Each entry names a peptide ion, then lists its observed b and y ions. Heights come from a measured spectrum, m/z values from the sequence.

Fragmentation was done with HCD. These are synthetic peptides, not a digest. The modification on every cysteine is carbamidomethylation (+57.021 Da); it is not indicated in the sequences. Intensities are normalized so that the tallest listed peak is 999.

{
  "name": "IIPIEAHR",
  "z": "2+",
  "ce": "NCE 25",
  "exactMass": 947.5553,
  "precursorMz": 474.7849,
  "data": [
  {"m_z": 722.394, "i": 459, "assignment": "y6"},
  {"m_z": 625.342, "i": 37, "assignment": "y5"},
  {"m_z": 512.258, "i": 107, "assignment": "y4"},
  {"m_z": 418.243, "i": 20, "assignment": "y7^2+"},
  {"m_z": 383.215, "i": 20, "assignment": "y3"},
  {"m_z": 361.701, "i": 999, "assignment": "y6^2+"},
  {"m_z": 313.174, "i": 4, "assignment": "y5^2+"},
  {"m_z": 312.178, "i": 3, "assignment": "y2"},
  {"m_z": 227.175, "i": 100, "assignment": "b2"},
  {"m_z": 175.119, "i": 17, "assignment": "y1"}
]
}

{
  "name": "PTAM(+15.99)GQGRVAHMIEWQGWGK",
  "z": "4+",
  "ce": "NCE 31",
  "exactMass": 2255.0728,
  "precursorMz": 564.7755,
  "data": [
  {"m_z": 1134.540, "i": 37, "assignment": "y9"},
  {"m_z": 1003.500, "i": 167, "assignment": "y8"},
  {"m_z": 993.975, "i": 28, "assignment": "y17^2+"},
  {"m_z": 985.488, "i": 90, "assignment": "b10"},
  {"m_z": 933.941, "i": 30, "assignment": "b17^2+"},
  {"m_z": 891.946, "i": 27, "assignment": "y15^2+"},
  {"m_z": 890.416, "i": 444, "assignment": "y7"},
  {"m_z": 761.373, "i": 267, "assignment": "y6"},
  {"m_z": 748.361, "i": 143, "assignment": "b14^2+"},
  {"m_z": 720.347, "i": 294, "assignment": "y19^3+"},
  {"m_z": 686.665, "i": 186, "assignment": "y18^3+"},
  {"m_z": 683.840, "i": 67, "assignment": "b13^2+"},
  {"m_z": 662.986, "i": 73, "assignment": "y17^3+"},
  {"m_z": 636.303, "i": 24, "assignment": "y10^2+"},
  {"m_z": 627.298, "i": 271, "assignment": "b12^2+"},
  {"m_z": 603.956, "i": 26, "assignment": "b16^3+"},
  {"m_z": 575.294, "i": 122, "assignment": "y5"},
  {"m_z": 561.777, "i": 999, "assignment": "b11^2+"},
  {"m_z": 561.269, "i": 23, "assignment": "b15^3+"},
  {"m_z": 499.243, "i": 155, "assignment": "b14^3+"},
  {"m_z": 493.248, "i": 127, "assignment": "b10^2+"},
  {"m_z": 456.229, "i": 24, "assignment": "b13^3+"},
  {"m_z": 447.235, "i": 296, "assignment": "y4"},
  {"m_z": 418.534, "i": 128, "assignment": "b12^3+"},
  {"m_z": 390.214, "i": 66, "assignment": "y3"},
  {"m_z": 374.854, "i": 180, "assignment": "b11^3+"},
  {"m_z": 204.134, "i": 152, "assignment": "y2"},
  {"m_z": 199.108, "i": 91, "assignment": "b2"},
  {"m_z": 147.113, "i": 122, "assignment": "y1"}
]
}

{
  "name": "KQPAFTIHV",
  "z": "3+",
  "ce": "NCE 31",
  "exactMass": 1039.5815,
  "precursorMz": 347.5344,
  "data": [
  {"m_z": 616.345, "i": 44, "assignment": "y5"},
  {"m_z": 572.319, "i": 16, "assignment": "b5"},
  {"m_z": 469.277, "i": 139, "assignment": "y4"},
  {"m_z": 425.251, "i": 179, "assignment": "b4"},
  {"m_z": 368.229, "i": 115, "assignment": "y3"},
  {"m_z": 354.214, "i": 249, "assignment": "b3"},
  {"m_z": 344.195, "i": 24, "assignment": "y6^2+"},
  {"m_z": 337.187, "i": 138, "assignment": "b6^2+"},
  {"m_z": 257.161, "i": 139, "assignment": "b2"},
  {"m_z": 255.145, "i": 999, "assignment": "y2"},
  {"m_z": 118.086, "i": 102, "assignment": "y1"}
]
}

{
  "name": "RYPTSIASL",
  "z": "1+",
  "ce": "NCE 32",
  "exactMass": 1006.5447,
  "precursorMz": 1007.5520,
  "data": [
  {"m_z": 876.457, "i": 999, "assignment": "b8"},
  {"m_z": 851.451, "i": 594, "assignment": "y8"},
  {"m_z": 789.425, "i": 300, "assignment": "b7"},
  {"m_z": 718.388, "i": 207, "assignment": "b6"},
  {"m_z": 688.388, "i": 803, "assignment": "y7"},
  {"m_z": 605.304, "i": 368, "assignment": "b5"},
  {"m_z": 518.272, "i": 225, "assignment": "b4"},
  {"m_z": 320.172, "i": 980, "assignment": "b2"}
]
}

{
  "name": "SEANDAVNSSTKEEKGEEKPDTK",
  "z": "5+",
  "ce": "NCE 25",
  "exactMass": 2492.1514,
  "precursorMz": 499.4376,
  "data": [
  {"m_z": 903.939, "i": 13, "assignment": "y16^2+"},
  {"m_z": 903.442, "i": 9, "assignment": "y8"},
  {"m_z": 846.918, "i": 18, "assignment": "y15^2+"},
  {"m_z": 803.402, "i": 25, "assignment": "y14^2+"},
  {"m_z": 736.021, "i": 44, "assignment": "y20^3+"},
  {"m_z": 709.362, "i": 8, "assignment": "y12^2+"},
  {"m_z": 698.006, "i": 244, "assignment": "y19^3+"},
  {"m_z": 687.294, "i": 16, "assignment": "b7"},
  {"m_z": 667.297, "i": 6, "assignment": "b13^2+"},
  {"m_z": 659.664, "i": 130, "assignment": "y18^3+"},
  {"m_z": 645.315, "i": 14, "assignment": "y11^2+"},
  {"m_z": 635.985, "i": 496, "assignment": "y17^3+"},
  {"m_z": 602.962, "i": 999, "assignment": "y16^3+"},
  {"m_z": 588.226, "i": 193, "assignment": "b6"},
  {"m_z": 580.793, "i": 14, "assignment": "y10^2+"},
  {"m_z": 564.948, "i": 241, "assignment": "y15^3+"},
  {"m_z": 535.937, "i": 86, "assignment": "y14^3+"},
  {"m_z": 517.189, "i": 244, "assignment": "b5"},
  {"m_z": 516.272, "i": 17, "assignment": "y9^2+"},
  {"m_z": 506.926, "i": 17, "assignment": "y13^3+"},
  {"m_z": 473.244, "i": 26, "assignment": "y12^3+"},
  {"m_z": 460.240, "i": 29, "assignment": "y4"},
  {"m_z": 452.225, "i": 28, "assignment": "y8^2+"},
  {"m_z": 402.162, "i": 25, "assignment": "b4"},
  {"m_z": 387.531, "i": 16, "assignment": "y10^3+"},
  {"m_z": 359.193, "i": 16, "assignment": "y6^2+"},
  {"m_z": 294.671, "i": 3, "assignment": "y5^2+"},
  {"m_z": 288.119, "i": 46, "assignment": "b3"},
  {"m_z": 248.160, "i": 320, "assignment": "y2"},
  {"m_z": 230.624, "i": 8, "assignment": "y4^2+"},
  {"m_z": 217.082, "i": 319, "assignment": "b2"},
  {"m_z": 147.113, "i": 17, "assignment": "y1"}
]
}

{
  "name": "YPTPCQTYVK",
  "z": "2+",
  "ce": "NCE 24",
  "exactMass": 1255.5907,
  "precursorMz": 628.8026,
  "data": [
  {"m_z": 1110.492, "i": 135, "assignment": "b9"},
  {"m_z": 1093.535, "i": 72, "assignment": "y9"},
  {"m_z": 1011.424, "i": 86, "assignment": "b8"},
  {"m_z": 996.482, "i": 388, "assignment": "y8"},
  {"m_z": 895.434, "i": 999, "assignment": "y7"},
  {"m_z": 848.361, "i": 56, "assignment": "b7"},
  {"m_z": 798.381, "i": 62, "assignment": "y6"},
  {"m_z": 747.313, "i": 16, "assignment": "b6"},
  {"m_z": 638.351, "i": 57, "assignment": "y5"},
  {"m_z": 619.254, "i": 76, "assignment": "b5"},
  {"m_z": 547.271, "i": 778, "assignment": "y9^2+"},
  {"m_z": 510.292, "i": 57, "assignment": "y4"},
  {"m_z": 498.745, "i": 478, "assignment": "y8^2+"},
  {"m_z": 448.221, "i": 337, "assignment": "y7^2+"},
  {"m_z": 409.245, "i": 44, "assignment": "y3"},
  {"m_z": 399.694, "i": 15, "assignment": "y6^2+"},
  {"m_z": 362.171, "i": 454, "assignment": "b3"},
  {"m_z": 261.123, "i": 304, "assignment": "b2"},
  {"m_z": 246.181, "i": 117, "assignment": "y2"},
  {"m_z": 147.113, "i": 242, "assignment": "y1"}
]
}

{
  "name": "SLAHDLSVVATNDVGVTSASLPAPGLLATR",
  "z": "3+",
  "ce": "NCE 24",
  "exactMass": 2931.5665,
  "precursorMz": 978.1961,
  "data": [
  {"m_z": 1578.812, "i": 48, "assignment": "b16"},
  {"m_z": 1479.744, "i": 35, "assignment": "b15"},
  {"m_z": 1453.837, "i": 33, "assignment": "y15"},
  {"m_z": 1422.722, "i": 39, "assignment": "b14"},
  {"m_z": 1354.769, "i": 61, "assignment": "y14"},
  {"m_z": 1323.654, "i": 49, "assignment": "b13"},
  {"m_z": 1253.721, "i": 53, "assignment": "y13"},
  {"m_z": 1166.689, "i": 42, "assignment": "y12"},
  {"m_z": 1095.652, "i": 143, "assignment": "y11"},
  {"m_z": 1008.620, "i": 77, "assignment": "y10"},
  {"m_z": 993.536, "i": 83, "assignment": "b10"},
  {"m_z": 962.984, "i": 34, "assignment": "b20^2+"},
  {"m_z": 922.499, "i": 124, "assignment": "b9"},
  {"m_z": 895.536, "i": 999, "assignment": "y9"},
  {"m_z": 840.434, "i": 46, "assignment": "b17^2+"},
  {"m_z": 789.910, "i": 33, "assignment": "b16^2+"},
  {"m_z": 740.376, "i": 78, "assignment": "b15^2+"},
  {"m_z": 727.446, "i": 116, "assignment": "y7"},
  {"m_z": 711.865, "i": 36, "assignment": "b14^2+"},
  {"m_z": 448.272, "i": 40, "assignment": "y9^2+"},
  {"m_z": 364.227, "i": 48, "assignment": "y7^2+"}
]
}